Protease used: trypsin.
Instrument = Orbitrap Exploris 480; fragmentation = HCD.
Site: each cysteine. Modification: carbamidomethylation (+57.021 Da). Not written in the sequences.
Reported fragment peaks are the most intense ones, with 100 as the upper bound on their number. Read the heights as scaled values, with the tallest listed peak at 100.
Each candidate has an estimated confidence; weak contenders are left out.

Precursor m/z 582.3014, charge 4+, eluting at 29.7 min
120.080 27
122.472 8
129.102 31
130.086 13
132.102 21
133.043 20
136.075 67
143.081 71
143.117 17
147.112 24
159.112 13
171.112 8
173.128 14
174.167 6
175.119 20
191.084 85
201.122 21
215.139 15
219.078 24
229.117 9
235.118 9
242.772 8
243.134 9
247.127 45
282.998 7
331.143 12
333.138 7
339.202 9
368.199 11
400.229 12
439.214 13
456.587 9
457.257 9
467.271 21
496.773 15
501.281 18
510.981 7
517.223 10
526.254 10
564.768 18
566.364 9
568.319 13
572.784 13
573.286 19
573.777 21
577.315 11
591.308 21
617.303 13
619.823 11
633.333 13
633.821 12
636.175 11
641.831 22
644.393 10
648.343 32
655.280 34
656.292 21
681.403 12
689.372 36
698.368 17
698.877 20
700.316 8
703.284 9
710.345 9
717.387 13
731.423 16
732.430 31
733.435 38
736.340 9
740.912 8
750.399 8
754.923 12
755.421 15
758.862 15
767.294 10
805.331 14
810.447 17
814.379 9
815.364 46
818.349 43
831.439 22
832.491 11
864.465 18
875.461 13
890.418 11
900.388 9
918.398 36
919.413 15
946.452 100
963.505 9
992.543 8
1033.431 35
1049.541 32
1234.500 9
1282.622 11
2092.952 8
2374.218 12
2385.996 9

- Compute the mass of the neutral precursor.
  Neutral mass = 4 × (m/z − 1.00728) = 2325.176 Da.

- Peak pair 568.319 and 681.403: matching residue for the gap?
  The gap comes to 113.084. The residue that fits is leucine or isoleucine (L/I), residue mass 113.084.

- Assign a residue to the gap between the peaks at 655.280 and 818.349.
  Subtraction gives 163.069, which matches the residue mass of tyrosine (Y) (163.063).

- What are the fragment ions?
  y1-H2O at 129.102, y1-NH3 at 130.086, imm Y at 136.075, y1 at 147.112, b3 at 368.199, y3 at 439.214, b4 at 467.271, y9-NH3++ at 564.768, b5 at 568.319, y9++ at 573.286, b10++ at 591.308, b11-NH3++ at 633.333, b11++ at 641.831, y5 at 655.280, b6 at 681.403, b12-H2O++ at 689.372, b12++ at 698.368, y11++ at 710.345, b13++ at 754.923, b13++ M+1 at 755.421, y12++ at 758.862, b7 at 810.447, y13-H2O++ at 814.379, y6 at 818.349, y10 at 1282.622

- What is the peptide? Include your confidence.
  RPNVTLEPHHTLIYSEYEK
Probability correct: 99%

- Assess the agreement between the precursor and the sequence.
  Calculated m/z: 582.3011; error: +0.5 ppm.

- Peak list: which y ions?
  y1, y3, y5, y6, y9, y10, y11 and y12.

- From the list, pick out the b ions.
  b3, b4, b5, b6, b7, b10, b11, b12 and b13.

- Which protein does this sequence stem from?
  Exosome complex component RRP45 (exos-9, Q20128), residues 162 to 180.